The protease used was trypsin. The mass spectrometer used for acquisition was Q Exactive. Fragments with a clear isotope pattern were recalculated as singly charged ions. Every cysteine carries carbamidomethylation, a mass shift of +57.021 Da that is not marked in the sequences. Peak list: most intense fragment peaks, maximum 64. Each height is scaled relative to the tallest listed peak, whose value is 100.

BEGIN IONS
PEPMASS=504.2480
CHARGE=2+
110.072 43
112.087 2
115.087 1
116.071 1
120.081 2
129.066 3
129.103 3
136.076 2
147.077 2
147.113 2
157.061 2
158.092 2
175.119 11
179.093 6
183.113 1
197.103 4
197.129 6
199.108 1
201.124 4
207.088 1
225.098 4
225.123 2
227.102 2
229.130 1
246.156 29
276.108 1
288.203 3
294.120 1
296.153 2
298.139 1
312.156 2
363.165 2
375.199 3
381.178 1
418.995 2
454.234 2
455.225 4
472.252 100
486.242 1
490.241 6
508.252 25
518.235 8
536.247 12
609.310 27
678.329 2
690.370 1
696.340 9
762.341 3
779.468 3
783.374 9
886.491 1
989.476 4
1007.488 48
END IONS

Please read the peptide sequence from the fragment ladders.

The precursor at m/z 504.2480 with charge 2+ has a neutral mass of 1006.481 Da.

y series read C-terminus first; origin at water plus a proton (19.018):
y1 175.119: +156.101 = R
y2 246.156: +71.037 = A
y3 375.199: +129.043 = E
y4 472.252: +97.053 = P
y5 609.310: +137.058 = H
y6 696.340: +87.030 = S
y7 783.374: +87.034 = S
Last y -> MH+ (whole peptide): 224.11 = a stretch that the mass alone does not identify

b series, read from the N-terminus, beginning at a proton (1.007):
b? 225.123: +224.116 = a stretch that the mass alone does not identify
b? 312.156: +87.033 = S
b? 536.247: +224.091 = a gap consistent with H + S
b? 762.341: +226.094 = a gap consistent with E + P
Interval from the last b ion to the full peptide (MH+ less H2O): 227.14 = a gap consistent with A + R, or L/I + N, or Q + V

What the steps support is [224.116 Da]SSHPEAR; they leave the rest open.

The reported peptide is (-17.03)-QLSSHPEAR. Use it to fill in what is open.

Gap 224.116 -> (-17.03)-QL (224.116)
Its calculated mass is 1006.483 Da, and the precursor gives 1006.481.

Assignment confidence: confident
Annotation: y1 = 175.119 | y2 = 246.156 | y3 = 375.199 | y4 = 472.252 | y5 = 609.310 | y6 = 696.340 | y7 = 783.374 | b2 = 225.123 | b3 = 312.156 | b5 = 536.247 | b7 = 762.341 | y1-NH3 = 158.092 | y2-NH3 = 229.130 | y4-NH3 = 455.225 | y5-H2O++ = 296.153 | y6-H2O = 678.329 | b4-H2O = 381.178 | b5-H2O = 518.235 | a2 = 197.129 | a5 = 508.252 | parent = 1007.488 | LS-H2O internal = 183.113 | SH-CO internal = 197.103 | PE-CO internal = 199.108 | LS internal = 201.124 | SH-H2O internal = 207.088 | SH internal = 225.098 | PE internal = 227.102 | PEA internal = 298.139 | imm H = 110.072 | imm R-NH3 = 112.087